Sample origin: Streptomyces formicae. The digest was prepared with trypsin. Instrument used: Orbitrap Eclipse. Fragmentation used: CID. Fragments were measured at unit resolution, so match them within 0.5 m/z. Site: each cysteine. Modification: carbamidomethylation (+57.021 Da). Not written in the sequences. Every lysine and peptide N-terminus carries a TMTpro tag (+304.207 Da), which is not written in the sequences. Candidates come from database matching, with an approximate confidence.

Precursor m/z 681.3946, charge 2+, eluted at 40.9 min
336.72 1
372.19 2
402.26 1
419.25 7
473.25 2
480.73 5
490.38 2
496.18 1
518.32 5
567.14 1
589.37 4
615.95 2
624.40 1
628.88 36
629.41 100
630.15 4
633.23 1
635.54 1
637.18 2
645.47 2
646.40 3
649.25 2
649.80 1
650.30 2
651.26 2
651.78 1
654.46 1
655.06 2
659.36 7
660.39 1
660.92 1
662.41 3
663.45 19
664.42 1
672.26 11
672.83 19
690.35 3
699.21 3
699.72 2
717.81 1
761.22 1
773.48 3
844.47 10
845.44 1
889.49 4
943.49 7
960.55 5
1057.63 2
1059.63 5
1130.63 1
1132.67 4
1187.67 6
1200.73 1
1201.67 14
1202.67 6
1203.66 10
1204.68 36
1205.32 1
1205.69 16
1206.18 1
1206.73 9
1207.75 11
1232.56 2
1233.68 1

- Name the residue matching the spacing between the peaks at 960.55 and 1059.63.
  The distance between the peaks is 99.08, which fits the residue mass of valine (V), 99.07.

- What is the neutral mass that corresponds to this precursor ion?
  1360.775 Da [(m/z − 1.00728) × 2].

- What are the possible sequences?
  {"NVATAQAVQR": "near certain, 99%"}

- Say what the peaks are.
  m/z 402.26: y3
m/z 773.48: y7
m/z 844.47: y8
m/z 419.25: b1
m/z 518.32: b2
m/z 589.37: b3
m/z 690.35: b4
m/z 889.49: b6
m/z 960.55: b7
m/z 1059.63: b8
m/z 1187.67: b9
m/z 662.41: a4
m/z 845.44: y8 13C

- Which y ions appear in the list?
  y3, y7 and y8.

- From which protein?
  Putative membrane protein (KY5_4282c, A0A291QBX6), residues 147 to 156.